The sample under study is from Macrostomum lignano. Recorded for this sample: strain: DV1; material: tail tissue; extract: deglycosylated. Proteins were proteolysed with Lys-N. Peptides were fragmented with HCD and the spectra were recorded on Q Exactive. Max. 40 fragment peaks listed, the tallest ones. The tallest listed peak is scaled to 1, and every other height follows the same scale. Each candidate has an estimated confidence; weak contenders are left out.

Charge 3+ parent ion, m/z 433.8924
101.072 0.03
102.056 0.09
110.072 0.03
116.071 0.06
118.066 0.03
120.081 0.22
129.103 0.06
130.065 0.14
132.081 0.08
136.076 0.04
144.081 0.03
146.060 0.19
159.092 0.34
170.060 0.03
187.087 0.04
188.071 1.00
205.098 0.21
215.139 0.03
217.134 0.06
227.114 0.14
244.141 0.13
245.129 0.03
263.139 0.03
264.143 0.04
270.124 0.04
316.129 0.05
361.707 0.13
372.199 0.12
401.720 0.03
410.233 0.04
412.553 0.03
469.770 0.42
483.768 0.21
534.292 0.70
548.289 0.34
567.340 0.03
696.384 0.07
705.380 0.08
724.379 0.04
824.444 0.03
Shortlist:
- SRQPPRPFEW: almost certain
Molecular formula: C60H86N18O15 | Calculated mass: 1298.6520 Da | Mass error: +2.6 ppm | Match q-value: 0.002 | Observed mass: 1298.655 Da | Termini: one end was not made by the enzyme
Ions assigned: b(9)++ 548.29 | imm W 159.09 | imm F 120.08 | b(8)++ 483.77 | y(1) 205.10 | b(2)-NH3 227.11 | b(6)++ 361.71 | b(2) 244.14 | b(3) 372.20 | imm E 102.06 | b(6)-NH3 705.38 | y(2)-H2O 316.13 | int PPRPFE 724.38 | y(1)-H2O 187.09 | b(7)++ 410.23 | imm Q 101.07 | b(7)-NH3++ 401.72